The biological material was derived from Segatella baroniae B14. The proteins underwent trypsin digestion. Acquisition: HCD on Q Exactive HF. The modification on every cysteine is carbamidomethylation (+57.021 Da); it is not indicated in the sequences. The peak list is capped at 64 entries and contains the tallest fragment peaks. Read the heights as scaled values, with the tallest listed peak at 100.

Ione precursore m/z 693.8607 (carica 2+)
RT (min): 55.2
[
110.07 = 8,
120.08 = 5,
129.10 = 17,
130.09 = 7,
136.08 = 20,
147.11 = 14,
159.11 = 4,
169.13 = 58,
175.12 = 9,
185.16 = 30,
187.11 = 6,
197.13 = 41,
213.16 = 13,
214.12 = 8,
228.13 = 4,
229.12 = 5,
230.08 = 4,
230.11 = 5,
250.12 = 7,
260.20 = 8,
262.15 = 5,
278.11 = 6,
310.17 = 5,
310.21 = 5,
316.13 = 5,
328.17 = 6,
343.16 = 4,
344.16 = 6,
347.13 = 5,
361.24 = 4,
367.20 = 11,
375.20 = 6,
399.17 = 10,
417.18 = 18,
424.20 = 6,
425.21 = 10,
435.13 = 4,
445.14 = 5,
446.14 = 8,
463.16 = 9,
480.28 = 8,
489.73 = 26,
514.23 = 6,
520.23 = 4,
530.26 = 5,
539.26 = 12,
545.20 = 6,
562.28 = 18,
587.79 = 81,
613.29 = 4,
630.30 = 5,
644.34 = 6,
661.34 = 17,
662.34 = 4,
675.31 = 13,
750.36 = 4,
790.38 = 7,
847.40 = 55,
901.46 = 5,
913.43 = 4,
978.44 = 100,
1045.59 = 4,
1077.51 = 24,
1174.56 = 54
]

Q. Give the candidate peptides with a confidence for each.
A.
#1 VLPVMGEVHYSR | very high, 99%

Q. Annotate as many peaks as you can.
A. imm H = 110.07, imm Y = 136.08, internal PV-CO = 169.13, y1 = 175.12, a2 = 185.16, internal PV = 197.13, b2 = 213.16, internal EV = 229.12, y2 = 262.15, b3 = 310.21, internal VMGE = 417.18, y7++ = 424.20, y3 = 425.21, y8++ = 489.73, internal PVMGE = 514.23, y9-H2O++ = 530.26, y9++ = 539.26, y4 = 562.28, y10++ = 587.79, y5 = 661.34, y6 = 790.38, y7 = 847.40, y8 = 978.44, y9 = 1077.51, y10 = 1174.56